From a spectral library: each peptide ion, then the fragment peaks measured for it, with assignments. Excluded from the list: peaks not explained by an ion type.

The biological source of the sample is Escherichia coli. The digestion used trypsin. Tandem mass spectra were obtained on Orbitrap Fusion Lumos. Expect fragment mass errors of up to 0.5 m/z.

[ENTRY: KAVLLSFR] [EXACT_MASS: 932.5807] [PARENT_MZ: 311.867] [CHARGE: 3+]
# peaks
[120.09, 64] = Imm-F
[172.12, 19] = a2
[175.11, 94] = y1
[182.13, 17] = b2-H2O
[183.09, 58] = b2-NH3
[200.17, 18] = b2
[207.10, 100] = b4++
[271.18, 13] = a3
[281.20, 39] = b3-H2O
[299.18, 34] = b3
[305.18, 19] = y2-NH3
[322.23, 36] = y2
[409.18, 94] = y3
[412.26, 32] = b4
[522.35, 14] = y4
Probability: 99%

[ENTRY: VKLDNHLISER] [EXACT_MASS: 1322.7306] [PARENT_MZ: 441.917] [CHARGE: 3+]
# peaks
[171.12, 25] = b3++
[175.07, 100] = y1
[200.13, 26] = a2
[228.10, 27] = b2
[341.16, 36] = b3
[391.16, 26] = y3
[435.19, 25] = y7++
[504.27, 70] = y4
[617.41, 50] = y5
Probability: 99%